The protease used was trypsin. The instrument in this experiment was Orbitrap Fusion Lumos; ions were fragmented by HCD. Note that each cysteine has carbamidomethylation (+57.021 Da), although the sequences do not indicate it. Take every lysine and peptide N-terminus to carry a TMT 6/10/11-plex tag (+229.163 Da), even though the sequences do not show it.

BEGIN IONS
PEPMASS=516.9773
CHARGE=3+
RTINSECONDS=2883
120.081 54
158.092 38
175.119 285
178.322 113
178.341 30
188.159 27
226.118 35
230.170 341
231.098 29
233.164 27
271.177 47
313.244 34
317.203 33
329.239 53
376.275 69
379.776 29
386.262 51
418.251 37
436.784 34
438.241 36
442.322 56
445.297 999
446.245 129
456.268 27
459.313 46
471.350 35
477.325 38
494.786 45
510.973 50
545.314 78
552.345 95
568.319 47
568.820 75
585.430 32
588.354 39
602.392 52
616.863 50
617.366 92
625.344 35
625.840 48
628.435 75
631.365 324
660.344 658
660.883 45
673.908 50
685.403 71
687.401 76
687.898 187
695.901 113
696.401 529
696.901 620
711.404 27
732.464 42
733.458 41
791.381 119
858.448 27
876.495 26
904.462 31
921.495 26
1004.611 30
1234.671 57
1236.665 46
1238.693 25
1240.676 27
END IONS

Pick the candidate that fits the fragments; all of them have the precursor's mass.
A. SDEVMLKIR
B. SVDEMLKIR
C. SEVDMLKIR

(C)
Matched b and y ion counts: 10 for A, 10 for B and 13 for C.

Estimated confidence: 99%
Explained peaks:
mz,ion
158.09,y1-NH3
175.12,y1
230.17,intact tag
271.18,y2-NH3
317.20,b1
379.78,y4^2+
418.25,a2
436.78,y5-NH3^2+
445.30,y5^2+
446.25,b2
471.35,internal LK
510.97,prec-H2O^3+
545.31,b3
552.35,y7^2+
602.39,internal MLK
616.86,y8^2+
628.44,y3-NH3
631.37,b7^2+
660.34,b4
791.38,b5
904.46,b6
1004.61,y6